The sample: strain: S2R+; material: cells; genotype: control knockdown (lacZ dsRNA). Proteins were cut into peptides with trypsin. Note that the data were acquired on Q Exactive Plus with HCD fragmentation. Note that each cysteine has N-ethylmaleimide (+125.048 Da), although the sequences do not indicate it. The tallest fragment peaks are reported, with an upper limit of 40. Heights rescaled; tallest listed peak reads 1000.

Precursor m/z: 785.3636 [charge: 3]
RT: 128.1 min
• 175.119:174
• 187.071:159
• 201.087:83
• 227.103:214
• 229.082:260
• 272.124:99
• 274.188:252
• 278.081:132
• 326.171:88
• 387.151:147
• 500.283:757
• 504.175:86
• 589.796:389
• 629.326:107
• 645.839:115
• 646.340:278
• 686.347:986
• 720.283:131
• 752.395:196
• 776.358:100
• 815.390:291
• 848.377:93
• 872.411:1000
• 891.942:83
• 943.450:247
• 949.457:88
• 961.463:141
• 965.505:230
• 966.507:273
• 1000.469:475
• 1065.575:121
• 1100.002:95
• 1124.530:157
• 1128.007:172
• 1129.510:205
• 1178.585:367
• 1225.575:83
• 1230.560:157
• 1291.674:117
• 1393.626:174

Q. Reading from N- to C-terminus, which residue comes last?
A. Arginine (R)

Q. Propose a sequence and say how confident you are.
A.
- VGDDADFKIYTEGAGEGEPEVR [confident]

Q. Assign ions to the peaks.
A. y1 175.119; y2 274.188; y4 500.283; y5 629.326; y6 686.347; y7 815.390; y8 872.411; y9 943.450; y10 1000.469; y11 1129.510; y12 1230.560; y13 1393.626; y21^2+ 1128.007; b3 272.124; b4 387.151; b7 720.283; b8 848.377; b9 961.463; b10 1124.530; b11 1225.575; int(DA) 187.071; int(EP) 227.103; int(PEV) 326.171